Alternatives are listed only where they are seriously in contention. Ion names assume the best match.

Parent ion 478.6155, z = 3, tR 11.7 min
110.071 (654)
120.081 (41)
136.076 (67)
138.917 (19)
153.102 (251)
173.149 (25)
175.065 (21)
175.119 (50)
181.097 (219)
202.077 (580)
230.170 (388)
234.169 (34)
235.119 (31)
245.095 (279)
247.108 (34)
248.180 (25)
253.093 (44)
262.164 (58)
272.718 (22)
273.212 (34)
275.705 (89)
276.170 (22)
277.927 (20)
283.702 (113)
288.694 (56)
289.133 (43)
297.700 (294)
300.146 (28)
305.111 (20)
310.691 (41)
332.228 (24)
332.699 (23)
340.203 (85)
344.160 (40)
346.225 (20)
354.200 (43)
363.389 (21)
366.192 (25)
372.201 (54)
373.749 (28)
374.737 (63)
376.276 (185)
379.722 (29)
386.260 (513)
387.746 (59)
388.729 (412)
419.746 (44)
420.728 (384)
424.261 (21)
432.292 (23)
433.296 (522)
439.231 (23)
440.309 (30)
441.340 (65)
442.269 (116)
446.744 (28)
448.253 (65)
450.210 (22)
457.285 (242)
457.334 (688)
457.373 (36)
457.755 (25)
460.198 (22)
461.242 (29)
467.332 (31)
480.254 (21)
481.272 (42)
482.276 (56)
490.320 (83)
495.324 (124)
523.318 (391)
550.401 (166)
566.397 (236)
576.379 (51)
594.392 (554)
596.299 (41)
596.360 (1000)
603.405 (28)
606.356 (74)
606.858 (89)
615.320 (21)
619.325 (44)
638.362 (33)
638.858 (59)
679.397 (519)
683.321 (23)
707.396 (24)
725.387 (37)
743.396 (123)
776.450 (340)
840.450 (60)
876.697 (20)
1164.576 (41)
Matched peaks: 376.28 is y1; 433.30 is y2; 596.36 is y3; 743.40 is y4; 372.20 is y4^2+; 840.45 is y5; 420.73 is y5^2+; 457.33 is b2; 594.39 is b3; 297.70 is b3^2+; 346.23 is b4^2+; 419.75 is b5^2+; 679.40 is y4-CH4SO; 725.39 is y4-H2O; 340.20 is y4-CH4SO^2+; 776.45 is y5-CH4SO; 388.73 is y5-CH4SO^2+; 440.31 is b2-NH3; 576.38 is b3-H2O; 288.69 is b3-H2O^2+; 566.40 is a3; 457.29 is parent-CH4SO^3+; 235.12 is internal HP; 245.10 is internal PM[Oxidation]; 467.33 is internal K[TMT6plex]H-CO; 495.32 is internal K[TMT6plex]H; 110.07 is imm H; 136.08 is imm Y; 230.17 is whole tag
Interpretation: VK[TMT6plex]HPM[Oxidation]YGK[TMT6plex]
Confidence: 0.99
Modifications: a TMT 6/10/11-plex tag on K2, oxidation on M5 and a TMT 6/10/11-plex tag on K8; Elemental formula: C60[13C]8H110N14[15N]2O15S; Error: -1.4 ppm; Matched intensity: 63%; Cleavages seen: 6 of 7; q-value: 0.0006

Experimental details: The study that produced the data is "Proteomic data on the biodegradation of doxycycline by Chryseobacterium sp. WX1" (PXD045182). The sample under study is from Chryseobacterium sp. P567. Recorded for this sample: strain: WX1; material: cells; time: 24 h; medium: doxycycline degradation medium. The digesting enzyme was trypsin. MS/MS on Orbitrap Exploris 480, fragmentation by HCD.